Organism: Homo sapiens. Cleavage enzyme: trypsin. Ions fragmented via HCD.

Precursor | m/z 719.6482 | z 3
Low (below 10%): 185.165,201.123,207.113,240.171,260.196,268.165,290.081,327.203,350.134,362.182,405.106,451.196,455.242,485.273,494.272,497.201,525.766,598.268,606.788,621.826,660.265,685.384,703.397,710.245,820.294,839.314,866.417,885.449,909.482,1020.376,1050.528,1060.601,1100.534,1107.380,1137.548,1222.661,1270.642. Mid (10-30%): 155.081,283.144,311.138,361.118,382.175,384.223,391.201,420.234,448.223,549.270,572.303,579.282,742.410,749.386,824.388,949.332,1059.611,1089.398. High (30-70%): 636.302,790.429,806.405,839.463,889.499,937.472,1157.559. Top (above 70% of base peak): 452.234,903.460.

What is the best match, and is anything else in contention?
  YFAYDC(cam)EASFPGISTGPM(ox)K 0.99

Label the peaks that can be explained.
155.081 [int(PG)], 201.123 [int(IS)], 268.165 [int(PGI)], 283.144 [a2], 290.081 [int(C(cam)E)], 311.138 [b2], 327.203 [y3-CH4SO], 350.134 [int(AYD)], 361.118 [int(C(cam)EA)], 382.175 [b3], 384.223 [y4-CH4SO], 391.201 [y3], 405.106 [int(DC(cam)E)], 420.234 [y9-CH4SO^2], 448.223 [y4], 452.234 [y9^2], 485.273 [y5-CH4SO], 497.201 [int(FAYD)], 525.766 [y10^2], 549.270 [y5], 572.303 [y6-CH4SO], 636.302 [y6], 660.265 [b5], 685.384 [y7-CH4SO], 742.410 [y8-CH4SO], 749.386 [y7], 806.405 [y8], 820.294 [b6], 839.463 [y9-CH4SO], 885.449 [y9-H2O], 903.460 [y9], 949.332 [b7], 1020.376 [b8], 1050.528 [y10], 1089.398 [b9-H2O], 1137.548 [y11]